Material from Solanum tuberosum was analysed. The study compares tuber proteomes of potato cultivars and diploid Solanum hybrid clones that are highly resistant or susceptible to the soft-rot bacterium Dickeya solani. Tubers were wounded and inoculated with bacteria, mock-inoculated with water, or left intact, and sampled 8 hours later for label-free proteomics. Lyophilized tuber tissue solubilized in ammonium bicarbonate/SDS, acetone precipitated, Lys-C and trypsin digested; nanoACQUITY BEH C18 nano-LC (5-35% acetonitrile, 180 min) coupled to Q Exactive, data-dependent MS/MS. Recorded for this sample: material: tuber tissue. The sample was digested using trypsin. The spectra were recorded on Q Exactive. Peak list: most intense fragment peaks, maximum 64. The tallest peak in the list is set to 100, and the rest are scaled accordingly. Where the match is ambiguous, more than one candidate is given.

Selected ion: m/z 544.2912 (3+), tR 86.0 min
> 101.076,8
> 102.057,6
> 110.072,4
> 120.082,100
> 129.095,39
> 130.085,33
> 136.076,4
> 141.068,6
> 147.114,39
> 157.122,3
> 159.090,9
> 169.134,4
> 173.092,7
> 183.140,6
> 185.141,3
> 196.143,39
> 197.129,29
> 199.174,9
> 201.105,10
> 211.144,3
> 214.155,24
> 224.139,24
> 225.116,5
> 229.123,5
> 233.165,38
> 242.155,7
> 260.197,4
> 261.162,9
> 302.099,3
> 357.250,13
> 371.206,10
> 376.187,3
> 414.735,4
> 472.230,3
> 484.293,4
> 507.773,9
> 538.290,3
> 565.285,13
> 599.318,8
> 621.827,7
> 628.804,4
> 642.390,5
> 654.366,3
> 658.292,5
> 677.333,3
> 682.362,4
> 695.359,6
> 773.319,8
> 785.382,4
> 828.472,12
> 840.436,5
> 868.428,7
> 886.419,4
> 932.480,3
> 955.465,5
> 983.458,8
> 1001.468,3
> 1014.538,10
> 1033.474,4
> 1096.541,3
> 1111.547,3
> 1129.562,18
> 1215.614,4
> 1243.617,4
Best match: QLFIDGEWREPLK [0.99]
Monoisotopic mass: 1629.8515 Da | Error: +0.2 ppm | Bonds covered: 9 of 12 | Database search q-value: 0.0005 | Order taken from the database: Q1-L2, G6-E7, R9-E10
Ion assignments:
| m/z | ion |
|---|---|
| 147.114 | y1 |
| 260.197 | y2 |
| 357.250 | y3 |
| 642.390 | y5 |
| 828.472 | y6 |
| 1014.538 | y8 |
| 507.773 | y8^2 |
| 1129.562 | y9 |
| 565.285 | y9^2 |
| 621.827 | y10^2 |
| 695.359 | y11^2 |
| 130.085 | y1-17 |
| 1111.547 | y9-18 |
| 224.139 | b2-18 |
| 371.206 | b3-18 |
| 484.293 | b4-18 |
| 599.318 | b5-18 |
| 785.382 | b7-18 |
| 628.804 | b10-18^2 |
| 677.333 | b11-18^2 |
| 214.155 | a2 |
| 538.290 | parent-18^3 |
| 211.144 | internal PL |
| 233.165 | internal LF-28 |
| 261.162 | internal LF |
| 302.099 | internal DGE |
| 376.187 | internal FID |
| 472.230 | internal EWR |
| 102.057 | imm E |
| 120.082 | imm F |
| 159.090 | imm W |